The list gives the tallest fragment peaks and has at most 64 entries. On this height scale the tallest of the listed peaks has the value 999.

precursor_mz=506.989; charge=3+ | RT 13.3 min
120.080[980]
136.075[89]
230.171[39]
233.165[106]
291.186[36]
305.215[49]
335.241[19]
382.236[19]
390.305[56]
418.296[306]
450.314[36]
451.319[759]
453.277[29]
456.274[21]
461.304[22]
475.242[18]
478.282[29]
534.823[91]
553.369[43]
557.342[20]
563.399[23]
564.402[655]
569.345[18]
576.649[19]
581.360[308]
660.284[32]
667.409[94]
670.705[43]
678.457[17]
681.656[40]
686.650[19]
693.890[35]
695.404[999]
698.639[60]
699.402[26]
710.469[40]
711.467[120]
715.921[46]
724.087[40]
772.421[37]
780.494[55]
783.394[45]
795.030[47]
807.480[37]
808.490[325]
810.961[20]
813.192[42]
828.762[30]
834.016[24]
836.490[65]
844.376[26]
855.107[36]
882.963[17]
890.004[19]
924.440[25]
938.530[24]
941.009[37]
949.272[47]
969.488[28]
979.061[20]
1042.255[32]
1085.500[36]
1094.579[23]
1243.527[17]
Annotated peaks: 451.319 is y1, 564.402 is y2, 711.467 is y3, 418.296 is b1, 581.360 is b2, 695.404 is b3, 808.490 is b4, 938.530 is b5-NH3, 390.305 is a1, 553.369 is a2, 667.409 is a3, 780.494 is a4, 120.080 is immonium F, 136.075 is immonium Y, 305.215 is intact tag
Best match: (tmtpro)-LYNLFLK(tmtpro) - 99%
Elemental formula: C62[13C]14H121N11[15N]4O16; Calculated monoisotopic mass: 1517.9467 Da; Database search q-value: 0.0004; Protein: Succinate--CoA ligase [GDP-forming] subunit beta, mitochondrial (SUCLG2, Q96I99); Organism: Homo sapiens; Precursor neutral mass: 1517.945 Da

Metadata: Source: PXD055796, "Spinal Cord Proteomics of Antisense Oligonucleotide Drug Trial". The sample was obtained from Homo sapiens. Sample details: run type: fraction series; material: spinal cord tissue; extract: high-pH reversed-phase peptide fraction; fraction: 58. The digestion used trypsin. Recorded with HCD fragmentation (instrument: Orbitrap Astral).